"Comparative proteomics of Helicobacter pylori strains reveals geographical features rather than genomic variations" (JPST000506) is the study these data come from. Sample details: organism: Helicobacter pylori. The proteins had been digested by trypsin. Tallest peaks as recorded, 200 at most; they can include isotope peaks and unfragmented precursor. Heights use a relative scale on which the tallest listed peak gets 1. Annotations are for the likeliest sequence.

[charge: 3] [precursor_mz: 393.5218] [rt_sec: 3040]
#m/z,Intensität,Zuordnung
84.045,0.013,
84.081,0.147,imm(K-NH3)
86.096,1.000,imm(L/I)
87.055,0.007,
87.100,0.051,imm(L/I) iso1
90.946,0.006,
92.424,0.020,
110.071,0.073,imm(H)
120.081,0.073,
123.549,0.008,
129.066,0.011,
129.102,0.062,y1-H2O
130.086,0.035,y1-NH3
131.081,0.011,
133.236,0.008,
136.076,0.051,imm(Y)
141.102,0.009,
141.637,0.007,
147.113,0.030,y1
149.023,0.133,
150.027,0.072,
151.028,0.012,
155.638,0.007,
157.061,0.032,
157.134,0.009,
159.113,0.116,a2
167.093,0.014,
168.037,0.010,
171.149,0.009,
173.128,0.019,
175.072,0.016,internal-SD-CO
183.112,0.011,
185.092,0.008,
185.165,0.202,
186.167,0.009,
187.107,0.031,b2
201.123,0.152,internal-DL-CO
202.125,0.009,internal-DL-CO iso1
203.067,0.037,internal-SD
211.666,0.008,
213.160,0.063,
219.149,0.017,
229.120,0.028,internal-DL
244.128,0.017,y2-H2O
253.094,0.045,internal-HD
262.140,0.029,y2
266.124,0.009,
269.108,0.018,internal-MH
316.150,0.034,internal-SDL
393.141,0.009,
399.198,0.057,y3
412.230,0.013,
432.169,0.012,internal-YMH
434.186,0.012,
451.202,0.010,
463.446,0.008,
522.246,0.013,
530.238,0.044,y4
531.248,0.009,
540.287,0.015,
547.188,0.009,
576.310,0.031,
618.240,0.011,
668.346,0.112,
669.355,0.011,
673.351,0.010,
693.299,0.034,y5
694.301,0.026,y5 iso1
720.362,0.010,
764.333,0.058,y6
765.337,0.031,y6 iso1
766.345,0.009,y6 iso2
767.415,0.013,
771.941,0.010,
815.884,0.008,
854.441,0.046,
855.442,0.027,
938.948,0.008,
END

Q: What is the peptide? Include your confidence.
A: VSDLAYMHDK
Posterior probability: 0.99
Competing matches: none close

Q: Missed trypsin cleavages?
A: There are none.